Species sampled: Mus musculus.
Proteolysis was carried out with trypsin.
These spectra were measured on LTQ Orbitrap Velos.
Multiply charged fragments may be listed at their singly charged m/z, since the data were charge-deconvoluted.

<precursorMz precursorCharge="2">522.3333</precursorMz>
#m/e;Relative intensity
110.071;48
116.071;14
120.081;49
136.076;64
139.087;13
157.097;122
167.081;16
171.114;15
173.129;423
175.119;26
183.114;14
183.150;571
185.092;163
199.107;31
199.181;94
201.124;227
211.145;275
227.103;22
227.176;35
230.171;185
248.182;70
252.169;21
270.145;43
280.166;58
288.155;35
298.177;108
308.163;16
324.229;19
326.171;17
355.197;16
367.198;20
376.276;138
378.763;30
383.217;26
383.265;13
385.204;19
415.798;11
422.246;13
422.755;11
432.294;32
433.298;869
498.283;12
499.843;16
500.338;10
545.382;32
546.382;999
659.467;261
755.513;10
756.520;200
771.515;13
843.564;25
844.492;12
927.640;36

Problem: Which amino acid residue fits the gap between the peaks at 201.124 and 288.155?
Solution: Peak-to-peak difference 87.031; matches serine (S), residue mass 87.032.

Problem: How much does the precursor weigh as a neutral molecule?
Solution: The value is 1042.652 Da, the product of (m/z − 1.00728) and 2.

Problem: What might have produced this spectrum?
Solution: SLSPIIGK[TMT6plex], 90%

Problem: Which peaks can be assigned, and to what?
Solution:
157.097  internal-SP-CO
167.081  internal-SP-H2O
171.114  internal-IG
173.129  a2
183.114  b2-H2O
183.150  internal-PI-CO
185.092  internal-SP
199.181  internal-II-CO
201.124  b2
211.145  internal-PI
227.176  internal-II
230.171  whole tag
270.145  b3-H2O
280.166  internal-LSP-H2O
288.155  b3
298.177  internal-LSP
324.229  internal-PII
367.198  b4-H2O
376.276  y1
378.763  y5^2+
433.298  y2
546.382  y3
659.467  y4
756.520  y5